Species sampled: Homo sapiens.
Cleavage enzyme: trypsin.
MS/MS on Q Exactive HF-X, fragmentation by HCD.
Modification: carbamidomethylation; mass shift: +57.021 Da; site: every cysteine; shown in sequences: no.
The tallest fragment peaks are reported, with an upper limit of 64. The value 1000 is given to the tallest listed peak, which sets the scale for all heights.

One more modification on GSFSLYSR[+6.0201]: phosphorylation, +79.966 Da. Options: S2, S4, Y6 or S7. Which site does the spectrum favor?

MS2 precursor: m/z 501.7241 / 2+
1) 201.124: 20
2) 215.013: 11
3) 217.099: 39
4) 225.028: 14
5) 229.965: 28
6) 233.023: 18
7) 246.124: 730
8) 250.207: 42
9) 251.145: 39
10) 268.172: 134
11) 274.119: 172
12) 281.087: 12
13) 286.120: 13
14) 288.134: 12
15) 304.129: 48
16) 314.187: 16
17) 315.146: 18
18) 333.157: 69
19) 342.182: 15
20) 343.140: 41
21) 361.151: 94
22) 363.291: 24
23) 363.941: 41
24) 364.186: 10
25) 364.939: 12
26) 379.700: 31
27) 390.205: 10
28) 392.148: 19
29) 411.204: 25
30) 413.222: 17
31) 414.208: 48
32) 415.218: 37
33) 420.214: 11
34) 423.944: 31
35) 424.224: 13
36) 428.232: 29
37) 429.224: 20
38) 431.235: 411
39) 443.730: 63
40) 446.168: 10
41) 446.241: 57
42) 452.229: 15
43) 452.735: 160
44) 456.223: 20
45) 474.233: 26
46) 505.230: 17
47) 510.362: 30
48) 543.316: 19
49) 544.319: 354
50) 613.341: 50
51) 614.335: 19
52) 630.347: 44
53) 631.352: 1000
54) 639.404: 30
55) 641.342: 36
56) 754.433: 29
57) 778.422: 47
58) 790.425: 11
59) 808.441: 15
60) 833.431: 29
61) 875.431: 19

b2 at 225.028, y5 at 631.352 and y6 at 778.422: consistent with S2, not with S4. y3 at 431.235, y4 at 544.319 and y5 at 631.352 can be explained by S2 but not by Y6. y3 at 431.235, y4 at 544.319 and y5 at 631.352 can be explained by S2 but not by S7. The site is S2, that is, GS[+79.9663]FSLYSR[+6.0201].

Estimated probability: 0.99
Fragment annotation:
  268.172 y2
  431.235 y3
  544.319 y4
  631.352 y5
  778.422 y6
  225.028 b2
  251.145 y2-NH3
  413.222 y3-H2O
  414.208 y3-NH3
  613.341 y5-H2O
  424.224 y7-H3PO4++
  274.119 b3-H3PO4
  361.151 b4-H3PO4
  474.233 b5-H3PO4
  452.735 parent-H3PO4++
  201.124 int(SL)
  364.186 int(SLY)